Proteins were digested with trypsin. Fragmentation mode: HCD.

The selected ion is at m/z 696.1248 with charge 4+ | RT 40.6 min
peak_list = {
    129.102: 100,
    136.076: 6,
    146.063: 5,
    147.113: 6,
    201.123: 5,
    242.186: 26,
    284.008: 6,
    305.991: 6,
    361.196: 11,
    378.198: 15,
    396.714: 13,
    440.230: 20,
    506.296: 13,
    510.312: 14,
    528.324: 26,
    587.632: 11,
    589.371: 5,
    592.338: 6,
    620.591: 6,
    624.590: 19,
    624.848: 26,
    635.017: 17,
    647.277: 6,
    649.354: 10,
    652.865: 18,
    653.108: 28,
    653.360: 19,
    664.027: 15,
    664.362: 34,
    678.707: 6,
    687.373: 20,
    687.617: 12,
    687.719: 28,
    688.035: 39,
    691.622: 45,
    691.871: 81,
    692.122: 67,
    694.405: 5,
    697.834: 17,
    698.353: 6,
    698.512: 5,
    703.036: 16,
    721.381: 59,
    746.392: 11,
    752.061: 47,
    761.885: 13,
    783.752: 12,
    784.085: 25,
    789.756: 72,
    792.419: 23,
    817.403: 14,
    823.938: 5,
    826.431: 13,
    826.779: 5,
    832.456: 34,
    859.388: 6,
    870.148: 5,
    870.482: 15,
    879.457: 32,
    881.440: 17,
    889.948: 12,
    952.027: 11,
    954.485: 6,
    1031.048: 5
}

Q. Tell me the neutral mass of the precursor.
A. The neutral mass is 2780.470 Da, from (m/z − 1.00728) × 4.

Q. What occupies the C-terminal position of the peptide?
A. Residue: lysine (K).

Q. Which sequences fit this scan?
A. (ac)-MIKLFSLKQQKKEEESAGGTKGSSK [high, 99%]

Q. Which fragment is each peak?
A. y1 +K 147.113, y4 +GSS 378.198, y5 +K 506.296, y7 +GT 664.362, y8 +G 721.381, y8^2 361.196, y9 +A 792.419, y9^2 396.714, y10 +S 879.457, y10^2 440.230, y14^2 697.834, y15^2 +K 761.885, y17^2 +QQ 889.948, y20^3 +SLK 703.036, y21^3 +F 752.061, y22^3 +L 789.756, y23^3 +K 832.456, y23^4 624.590, y24^3 +I 870.148, y24^4 652.865, b4 528.324, b11^2 694.405, b15^2 952.027, b15^3 635.017, b16^3 +S 664.027, b17^2 +A 1031.048, y1-H2O 129.102, y16-NH3^2 817.403, y17-NH3^2 881.440, b4-H2O 510.312, a1 146.063, precursor-H2O^4 691.622, precursor-NH3^4 691.871, int(SL) 201.123, int(IK) 242.186, precursor-NH3^4 13C 692.122, y24^3 13C 870.482